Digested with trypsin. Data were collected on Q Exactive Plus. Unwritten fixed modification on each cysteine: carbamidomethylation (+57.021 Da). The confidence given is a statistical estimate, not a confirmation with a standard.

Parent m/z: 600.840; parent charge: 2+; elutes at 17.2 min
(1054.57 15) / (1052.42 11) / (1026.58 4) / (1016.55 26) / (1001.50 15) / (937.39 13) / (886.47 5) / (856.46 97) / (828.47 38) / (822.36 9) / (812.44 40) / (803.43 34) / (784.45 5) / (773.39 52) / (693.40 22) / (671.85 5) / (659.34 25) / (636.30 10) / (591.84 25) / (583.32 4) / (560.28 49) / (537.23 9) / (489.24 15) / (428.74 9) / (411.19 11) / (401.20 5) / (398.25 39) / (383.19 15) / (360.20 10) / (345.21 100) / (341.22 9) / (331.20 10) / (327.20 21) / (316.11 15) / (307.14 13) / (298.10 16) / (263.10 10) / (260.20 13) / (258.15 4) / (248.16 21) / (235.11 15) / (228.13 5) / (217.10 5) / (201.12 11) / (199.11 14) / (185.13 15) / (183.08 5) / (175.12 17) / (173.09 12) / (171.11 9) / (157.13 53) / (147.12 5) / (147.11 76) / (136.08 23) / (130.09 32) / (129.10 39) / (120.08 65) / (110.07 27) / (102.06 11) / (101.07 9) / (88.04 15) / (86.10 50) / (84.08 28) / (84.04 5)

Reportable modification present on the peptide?
Modifications to report: none.

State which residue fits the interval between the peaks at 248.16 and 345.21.
The gap is 97.05, which matches proline (P), residue mass 97.05.

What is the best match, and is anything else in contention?
AIGRPPTYPTK
Reliability: 0.99
Alternative assignments: -

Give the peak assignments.
147.11	y(1)
248.16	y(2)
345.21	y(3)
803.43	y(7)
1016.55	y(9)
185.13	b(2)
398.25	b(4)
693.40	b(7)
856.46	b(8)
428.74	b(8)++
1054.57	b(10)
129.10	y(1)-H2O
130.09	y(1)-NH3
327.20	y(3)-H2O
157.13	a(2)
828.47	a(8)
591.84	parent-H2O++
171.11	internal IG
199.11	internal PT
84.08	K-NH3 immonium
86.10	L/I immonium
136.08	Y immonium
Likely also present: EADINVAEGQR/2 at m/z 601.29, with y(1) 175.12, b(3) 316.11, y(3) 360.20, y(4) 489.24, y(5) 560.28, y(6) 659.34, y(7) 773.39, y(8) 886.47, y(9) 1001.50